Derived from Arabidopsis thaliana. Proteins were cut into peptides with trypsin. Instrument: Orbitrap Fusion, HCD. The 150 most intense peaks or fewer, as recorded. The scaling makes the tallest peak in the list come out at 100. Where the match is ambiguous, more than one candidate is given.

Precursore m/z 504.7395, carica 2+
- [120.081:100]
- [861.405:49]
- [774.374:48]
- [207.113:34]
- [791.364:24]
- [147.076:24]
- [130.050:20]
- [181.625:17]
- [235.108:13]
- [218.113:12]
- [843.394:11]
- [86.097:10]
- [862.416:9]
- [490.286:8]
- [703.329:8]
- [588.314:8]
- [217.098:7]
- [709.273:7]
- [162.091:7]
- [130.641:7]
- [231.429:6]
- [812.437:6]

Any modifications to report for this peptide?
No reportable modification.

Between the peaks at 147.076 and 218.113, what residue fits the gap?
The residue mass of alanine (A) is 71.037, which matches the gap of 71.037.

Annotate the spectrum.
147.076 = y1 +Q, 218.113 = y2 +A, 588.314 = y5 +RVD, 703.329 = y6 +D, 774.374 = y7 +A, 861.405 = y8 +S, 235.108 = b2 +FS, 791.364 = b7, 130.050 = y1-NH3, 843.394 = y8-H2O, 217.098 = b2-H2O, 207.113 = a2, 120.081 = imm. F, 862.416 = y8 isotope

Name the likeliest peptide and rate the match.
1. FSADRVDAQ - secure, 99%

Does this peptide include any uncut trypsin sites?
Count: 1. Location: after R5.

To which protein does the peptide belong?
Vesicle-associated protein 1-2 (PVA12, Q9SHC8), residues 163 to 171.

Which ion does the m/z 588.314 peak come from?
The peak at m/z 588.314 belongs to y5, i.e. the last 5 residues (RVDAQ), charge 1+.

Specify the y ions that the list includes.
y1, y2, y5, y6, y7 and y8.